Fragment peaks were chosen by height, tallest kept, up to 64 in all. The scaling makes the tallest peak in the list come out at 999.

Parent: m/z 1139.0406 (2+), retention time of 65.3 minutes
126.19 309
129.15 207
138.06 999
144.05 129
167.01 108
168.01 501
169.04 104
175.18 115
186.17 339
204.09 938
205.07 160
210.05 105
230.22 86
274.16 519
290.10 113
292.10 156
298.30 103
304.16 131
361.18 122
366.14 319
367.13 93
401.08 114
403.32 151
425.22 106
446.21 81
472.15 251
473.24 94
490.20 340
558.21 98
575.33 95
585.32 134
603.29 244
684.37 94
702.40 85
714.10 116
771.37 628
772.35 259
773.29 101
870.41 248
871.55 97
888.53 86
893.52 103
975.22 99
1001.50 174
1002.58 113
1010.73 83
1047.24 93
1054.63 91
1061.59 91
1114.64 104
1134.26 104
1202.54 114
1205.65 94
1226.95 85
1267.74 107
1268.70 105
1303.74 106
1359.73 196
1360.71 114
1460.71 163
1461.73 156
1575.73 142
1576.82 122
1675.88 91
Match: EGCEAIVDTGTSLMVGPVDEVR
Reliability: very high, 99%
PTMs: none | Calculated monoisotopic mass: 2276.0664 Da | Backbone bonds with an ion: 13 of 21 | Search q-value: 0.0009 | Precursor neutral mass: 2276.067 Da
Annotation: {"175.18": "y1", "274.16": "y2", "290.10": "b3", "401.08": "b4-H2O", "403.32": "y3", "472.15": "b5-H2O", "473.24": "b5-H2O iso1", "490.20": "b5", "575.33": "a6", "585.32": "b6-H2O", "603.29": "b6", "684.37": "b7-H2O", "702.40": "b7", "771.37": "y7", "772.35": "y7 iso1", "870.41": "y8", "871.55": "y8 iso1", "1001.50": "y9", "1002.58": "y9 iso1", "1114.64": "y10", "1359.73": "y13", "1360.71": "y13 iso1", "1460.71": "y14", "1461.73": "y14 iso1", "1575.73": "y15", "1576.82": "y15 iso1"}

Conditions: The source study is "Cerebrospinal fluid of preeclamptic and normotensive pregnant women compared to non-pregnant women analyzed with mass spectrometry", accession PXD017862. The sample comes from Homo sapiens. The study asks whether pregnancy-related proteins in cerebrospinal fluid are associated with preeclampsia. CSF collected at spinal anesthesia from preeclamptic women, normotensive pregnant women and non-pregnant women was compared by label-free proteomics. Digestion: trypsin. Fragmentation was carried out by HCD, with Orbitrap Fusion Lumos as the instrument. Fragment m/z values are accurate only to about 0.5.